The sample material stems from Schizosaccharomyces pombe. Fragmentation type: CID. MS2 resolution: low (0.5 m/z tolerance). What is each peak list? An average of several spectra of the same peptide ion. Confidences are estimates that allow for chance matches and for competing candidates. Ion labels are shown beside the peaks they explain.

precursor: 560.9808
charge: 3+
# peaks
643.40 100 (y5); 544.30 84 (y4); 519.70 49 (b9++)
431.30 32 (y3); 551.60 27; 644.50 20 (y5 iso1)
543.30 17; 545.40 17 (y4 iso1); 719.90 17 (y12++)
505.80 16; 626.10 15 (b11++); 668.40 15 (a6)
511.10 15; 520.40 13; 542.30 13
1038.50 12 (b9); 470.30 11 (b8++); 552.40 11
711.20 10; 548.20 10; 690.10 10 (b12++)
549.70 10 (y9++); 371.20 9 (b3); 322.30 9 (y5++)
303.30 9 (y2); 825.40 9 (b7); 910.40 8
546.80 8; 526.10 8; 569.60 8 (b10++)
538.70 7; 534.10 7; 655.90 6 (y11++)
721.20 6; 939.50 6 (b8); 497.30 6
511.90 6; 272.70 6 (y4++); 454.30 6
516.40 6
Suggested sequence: IEKPDIENVVIQQR
How sure: near certain
Mods: none
Molecular formula: C73H125N21O24
Monoisotopic mass: 1679.9206 Da
Bond coverage: 9 of 13
From protein: Uncharacterized protein C13G7.11 (SPAC13G7.11, Q10275)
Position in protein: 205-218
Protein's organism: Schizosaccharomyces pombe
Residues the ladder does not order: I1-E2, P4-D5, I6-E7, Q13-R14